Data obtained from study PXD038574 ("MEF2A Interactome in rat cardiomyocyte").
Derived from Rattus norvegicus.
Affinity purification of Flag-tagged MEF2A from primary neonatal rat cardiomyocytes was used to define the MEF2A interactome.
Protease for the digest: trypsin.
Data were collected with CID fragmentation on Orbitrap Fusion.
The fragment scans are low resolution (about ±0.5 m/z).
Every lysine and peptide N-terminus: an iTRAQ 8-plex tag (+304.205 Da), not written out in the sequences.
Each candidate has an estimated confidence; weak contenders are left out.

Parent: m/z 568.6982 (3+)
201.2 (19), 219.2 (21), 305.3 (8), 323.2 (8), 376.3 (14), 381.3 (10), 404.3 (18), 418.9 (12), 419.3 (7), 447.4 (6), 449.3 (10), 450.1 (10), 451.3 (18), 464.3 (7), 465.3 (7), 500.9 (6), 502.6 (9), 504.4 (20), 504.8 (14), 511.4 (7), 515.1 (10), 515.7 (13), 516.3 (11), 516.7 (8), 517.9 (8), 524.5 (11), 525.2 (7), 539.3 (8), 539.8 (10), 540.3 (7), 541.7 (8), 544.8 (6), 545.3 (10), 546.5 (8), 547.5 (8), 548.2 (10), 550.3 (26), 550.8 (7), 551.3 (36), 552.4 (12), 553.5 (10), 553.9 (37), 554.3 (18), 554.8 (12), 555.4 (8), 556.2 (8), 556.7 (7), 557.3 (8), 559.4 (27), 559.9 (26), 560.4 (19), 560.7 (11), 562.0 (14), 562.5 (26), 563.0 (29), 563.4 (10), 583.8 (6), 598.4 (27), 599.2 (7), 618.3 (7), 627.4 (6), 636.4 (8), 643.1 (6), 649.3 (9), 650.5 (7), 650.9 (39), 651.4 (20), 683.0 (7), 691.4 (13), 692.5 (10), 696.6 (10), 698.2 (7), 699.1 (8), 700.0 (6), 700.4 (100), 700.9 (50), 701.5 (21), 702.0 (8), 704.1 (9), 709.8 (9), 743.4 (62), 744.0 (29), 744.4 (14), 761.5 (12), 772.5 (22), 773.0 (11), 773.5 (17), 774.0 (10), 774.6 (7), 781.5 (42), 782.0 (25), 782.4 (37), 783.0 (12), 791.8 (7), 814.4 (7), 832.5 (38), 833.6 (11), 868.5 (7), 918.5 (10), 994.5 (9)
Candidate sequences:
#1 VKGNVFK (confidence 90%)
Mods: only the fixed ones | Calculated monoisotopic mass: 1703.0862 Da | Intensity explained: 16% | Backbone bonds with an ion: 6 of 6 | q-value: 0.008 | Stretches of unproven order: none
Fragment assignments: 650.9 (y6^2), 553.9 (b5^2), 563.0 (precursor-18^3), 598.4 (y2), 504.4 (b4^2), 451.3 (y1), 404.3 (b1), 376.3 (a1), 418.9 (b2^2), 599.2 (y2 iso1), 868.5 (y5), 447.4 (b3^2), 627.4 (b6^2)